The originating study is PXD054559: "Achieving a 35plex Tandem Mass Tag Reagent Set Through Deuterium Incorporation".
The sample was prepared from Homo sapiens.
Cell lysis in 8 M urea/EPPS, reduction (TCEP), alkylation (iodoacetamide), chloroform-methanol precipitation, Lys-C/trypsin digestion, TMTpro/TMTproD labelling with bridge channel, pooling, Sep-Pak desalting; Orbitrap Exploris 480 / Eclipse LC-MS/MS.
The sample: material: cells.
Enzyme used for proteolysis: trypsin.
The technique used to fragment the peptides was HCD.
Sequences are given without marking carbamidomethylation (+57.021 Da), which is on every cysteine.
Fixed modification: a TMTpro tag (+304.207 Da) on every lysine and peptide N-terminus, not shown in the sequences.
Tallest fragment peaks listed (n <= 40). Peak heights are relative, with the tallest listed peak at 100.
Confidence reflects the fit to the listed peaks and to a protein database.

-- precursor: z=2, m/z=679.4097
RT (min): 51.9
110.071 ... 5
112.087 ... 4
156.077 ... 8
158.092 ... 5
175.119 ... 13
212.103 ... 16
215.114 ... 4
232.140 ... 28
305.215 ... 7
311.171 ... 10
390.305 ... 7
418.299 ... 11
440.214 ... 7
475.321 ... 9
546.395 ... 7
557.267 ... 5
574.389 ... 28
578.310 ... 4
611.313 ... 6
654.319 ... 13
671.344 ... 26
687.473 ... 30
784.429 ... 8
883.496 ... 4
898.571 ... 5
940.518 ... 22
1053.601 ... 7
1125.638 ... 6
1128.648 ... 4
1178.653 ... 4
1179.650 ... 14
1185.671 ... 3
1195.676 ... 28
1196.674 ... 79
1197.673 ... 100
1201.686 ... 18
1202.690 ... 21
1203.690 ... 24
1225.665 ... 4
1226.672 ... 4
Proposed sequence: LGVIPNVEGR (confident, 99%)
Modifications: only the fixed ones
Monoisotopic mass: 1356.8050 Da
Mass error: -0.1 ppm
Share of listed intensity explained: 41%
Protein: NADPH:adrenodoxin oxidoreductase, mitochondrial (FDXR, P22570)
Location: 377-386
Organism: Homo sapiens
Stretches of unproven order: P5-N6, V7-E8
What each peak is: 112.087 Imm-R-NH3, 158.092 y1-NH3, 175.119 y1, 215.114 y2-NH3, 232.140 y2, 305.215 cleaved tag, 311.171 PNV internal, 390.305 a1, 418.299 b1, 440.214 PNVE internal, 475.321 b2, 546.395 a3, 557.267 y5-NH3, 574.389 b3, 654.319 y6-NH3, 671.344 y6, 687.473 b4, 784.429 y7, 883.496 y8, 898.571 b6, 940.518 y9